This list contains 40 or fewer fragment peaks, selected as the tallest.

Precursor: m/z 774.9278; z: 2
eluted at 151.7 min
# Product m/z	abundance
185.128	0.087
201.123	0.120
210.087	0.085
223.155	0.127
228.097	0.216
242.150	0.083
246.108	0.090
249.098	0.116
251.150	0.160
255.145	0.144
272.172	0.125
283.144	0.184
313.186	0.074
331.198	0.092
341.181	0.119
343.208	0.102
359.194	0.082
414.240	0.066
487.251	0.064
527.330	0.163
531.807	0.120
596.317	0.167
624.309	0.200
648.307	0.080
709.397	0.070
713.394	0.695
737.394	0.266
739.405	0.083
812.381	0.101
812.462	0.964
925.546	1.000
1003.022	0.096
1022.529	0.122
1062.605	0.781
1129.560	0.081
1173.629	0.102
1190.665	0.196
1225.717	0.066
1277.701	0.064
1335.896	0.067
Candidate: ASSLQHLVGELAAPR 0.99
Mods: none; Calculated monoisotopic mass: 1547.8420 Da; Precursor error: -0.6 ppm; Share of listed intensity explained: 86%; Bond coverage: 10 of 14; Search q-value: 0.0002; Precursor neutral mass: 1547.841 Da; Peptide ends: one end was not made by the enzyme; Order not shown by the fragments: G9-E10, L11-A12, P14-R15
Peak assignments: y2 (272.17) | y3 (343.21) | y5 (527.33) | y7 (713.39) | y8 (812.46) | y9 (925.55) | y10 (1062.61) | y10^2+ (531.81) | y11 (1190.67) | y14^2+ (739.41) | b3 (246.11) | b4 (359.19) | b5 (487.25) | b6 (624.31) | b7 (737.39) | b10 (1022.53) | y2-NH3 (255.15) | y11-NH3 (1173.63) | b3-H2O (228.10) | b4-H2O (341.18) | a4 (331.20) | a6 (596.32) | a7 (709.40) | LA internal (185.13) | SL internal (201.12) | HL-CO internal (223.16) | LQ internal (242.15) | HL internal (251.15)

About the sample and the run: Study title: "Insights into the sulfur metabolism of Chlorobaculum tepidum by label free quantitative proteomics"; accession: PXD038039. Organism of origin: Chlorobaculum tepidum TLS. Experimental condition: material: whole cell lysate; time: 40 hours post incubation. Digested with trypsin. Fragmentation method: HCD.